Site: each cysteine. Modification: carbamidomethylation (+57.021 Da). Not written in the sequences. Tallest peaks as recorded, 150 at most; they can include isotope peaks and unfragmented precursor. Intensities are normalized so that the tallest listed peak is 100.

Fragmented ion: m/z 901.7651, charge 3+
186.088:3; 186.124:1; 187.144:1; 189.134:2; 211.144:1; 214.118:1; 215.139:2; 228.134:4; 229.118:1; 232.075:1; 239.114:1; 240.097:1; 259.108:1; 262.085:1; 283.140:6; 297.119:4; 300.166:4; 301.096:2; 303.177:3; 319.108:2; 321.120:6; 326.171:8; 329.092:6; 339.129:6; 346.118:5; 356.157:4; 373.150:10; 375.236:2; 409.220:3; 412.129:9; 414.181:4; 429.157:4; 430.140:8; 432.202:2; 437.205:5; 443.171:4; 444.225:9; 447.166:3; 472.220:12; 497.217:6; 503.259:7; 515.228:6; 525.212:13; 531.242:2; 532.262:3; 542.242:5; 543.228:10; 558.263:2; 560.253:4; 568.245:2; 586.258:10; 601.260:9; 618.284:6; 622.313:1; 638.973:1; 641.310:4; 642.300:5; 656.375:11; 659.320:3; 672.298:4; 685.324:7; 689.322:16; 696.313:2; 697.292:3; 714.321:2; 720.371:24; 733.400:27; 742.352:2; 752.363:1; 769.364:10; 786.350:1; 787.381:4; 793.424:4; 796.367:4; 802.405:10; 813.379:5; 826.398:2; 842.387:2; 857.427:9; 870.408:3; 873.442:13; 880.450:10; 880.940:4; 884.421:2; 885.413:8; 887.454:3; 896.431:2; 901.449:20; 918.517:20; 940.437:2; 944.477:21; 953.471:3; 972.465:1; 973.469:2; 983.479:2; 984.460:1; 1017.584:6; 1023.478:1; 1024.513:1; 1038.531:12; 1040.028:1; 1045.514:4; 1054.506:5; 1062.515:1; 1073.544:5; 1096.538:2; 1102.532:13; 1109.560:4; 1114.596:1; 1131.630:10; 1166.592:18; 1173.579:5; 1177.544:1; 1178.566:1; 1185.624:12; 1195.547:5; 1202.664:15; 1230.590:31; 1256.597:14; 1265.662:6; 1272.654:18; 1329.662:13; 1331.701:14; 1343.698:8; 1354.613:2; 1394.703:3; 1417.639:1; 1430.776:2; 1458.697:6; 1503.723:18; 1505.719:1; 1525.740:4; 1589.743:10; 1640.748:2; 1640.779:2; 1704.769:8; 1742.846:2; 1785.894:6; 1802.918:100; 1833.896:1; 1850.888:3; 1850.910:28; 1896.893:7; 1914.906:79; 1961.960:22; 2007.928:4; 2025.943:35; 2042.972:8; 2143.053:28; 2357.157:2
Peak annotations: no ion series assigned
Match: unassigned

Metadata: The sample comes from Enterobacter cloacae. Sample conditions: strain: ATCC 23355; material: cell lysate; extract: streptavidin enrichment of click-labelled proteins. The peptides result from digestion with trypsin. Acquired on Q Exactive Plus. The peak lists were processed by MaxQuant, which moves fragments of known charge to their 1+ m/z.